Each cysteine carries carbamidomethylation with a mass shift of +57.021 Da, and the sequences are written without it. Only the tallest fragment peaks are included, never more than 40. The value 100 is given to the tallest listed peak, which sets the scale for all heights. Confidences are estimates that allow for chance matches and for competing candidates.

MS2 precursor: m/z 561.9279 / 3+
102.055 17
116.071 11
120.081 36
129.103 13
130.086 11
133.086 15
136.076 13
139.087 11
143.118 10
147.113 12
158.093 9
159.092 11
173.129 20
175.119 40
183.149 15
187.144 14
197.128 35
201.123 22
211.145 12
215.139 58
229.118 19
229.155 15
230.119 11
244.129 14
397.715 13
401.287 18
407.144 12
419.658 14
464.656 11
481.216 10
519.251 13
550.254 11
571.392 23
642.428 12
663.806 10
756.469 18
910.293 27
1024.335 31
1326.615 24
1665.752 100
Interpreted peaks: y1 at 175.119 | y3 at 401.287 | y5 at 571.392 | y6 at 642.428 | y7 at 756.469 | y10^2 at 519.251 | y13 at 1326.615 | y13^2 at 663.806 | y14^3 at 481.216 | y1-NH3 at 158.093 | b9-H2O at 910.293 | b10-H2O at 1024.335 | a1 at 102.055 | a2 at 215.139
Proposed sequence: ELDSAMAGDNAGILLR plus a calcium ion in place of two protons (+37.947 Da), site not determined
Assignment confidence: weak
Competing matches: none close
Observed mass: 1682.762 Da

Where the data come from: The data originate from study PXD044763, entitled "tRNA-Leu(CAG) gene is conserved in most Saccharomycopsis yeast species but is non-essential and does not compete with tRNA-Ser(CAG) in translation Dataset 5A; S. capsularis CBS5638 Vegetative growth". This one is from Saccharomycopsis capsularis. Recorded for this sample: strain: CBS5638; material: cells; time: 3 days (vegetative growth); medium: YPD agar. Digest: trypsin. Run on Q Exactive. Peaks come from MaxQuant's processed lists, in which most multiply charged fragments are given as 1+.